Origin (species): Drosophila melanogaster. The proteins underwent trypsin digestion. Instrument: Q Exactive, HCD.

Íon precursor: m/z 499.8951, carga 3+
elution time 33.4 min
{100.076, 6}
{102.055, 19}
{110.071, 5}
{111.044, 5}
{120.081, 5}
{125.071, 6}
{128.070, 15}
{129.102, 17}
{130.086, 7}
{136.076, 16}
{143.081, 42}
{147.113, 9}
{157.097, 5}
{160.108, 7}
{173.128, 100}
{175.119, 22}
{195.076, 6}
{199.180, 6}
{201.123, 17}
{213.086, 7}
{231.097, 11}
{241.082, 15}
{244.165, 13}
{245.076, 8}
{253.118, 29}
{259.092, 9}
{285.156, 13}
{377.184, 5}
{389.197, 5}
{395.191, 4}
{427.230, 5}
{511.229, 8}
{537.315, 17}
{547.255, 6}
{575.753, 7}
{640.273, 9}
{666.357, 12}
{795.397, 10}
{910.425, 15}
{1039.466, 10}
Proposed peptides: {"SLEEEDEESFKR": "secure, 99%"}
Modified residues: none
Matched intensity: 56%
Backbone bonds with an ion: 7 of 11
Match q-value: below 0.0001
From protein: Large ribosomal subunit protein uL18 (RpL5, Q9W5R8)
Protein positions: 210-221
Protein's organism: Drosophila melanogaster
Stretches of unproven order: S1-L2, S9-K11
Annotation:
{100.076, 6} (?)
{102.055, 19} (imm. E)
{110.071, 5} (?)
{111.044, 5} (?)
{120.081, 5} (imm. F)
{125.071, 6} (?)
{128.070, 15} (?)
{129.102, 17} (?)
{130.086, 7} (?)
{136.076, 16} (?)
{143.081, 42} (?)
{147.113, 9} (?)
{157.097, 5} (?)
{160.108, 7} (?)
{173.128, 100} (a2)
{175.119, 22} (y1)
{195.076, 6} (?)
{199.180, 6} (?)
{201.123, 17} (b2)
{213.086, 7} (?)
{231.097, 11} (int(EE-CO))
{241.082, 15} (int(EE-H2O))
{244.165, 13} (?)
{245.076, 8} (int(ED))
{253.118, 29} (?)
{259.092, 9} (int(EE))
{285.156, 13} (?)
{377.184, 5} (?)
{389.197, 5} (y6-H2O 2+)
{395.191, 4} (?)
{427.230, 5} (?)
{511.229, 8} (y8-H2O 2+)
{537.315, 17} (y4)
{547.255, 6} (?)
{575.753, 7} (y9-H2O 2+)
{640.273, 9} (y10-H2O 2+)
{666.357, 12} (y5)
{795.397, 10} (y6)
{910.425, 15} (y7)
{1039.466, 10} (y8)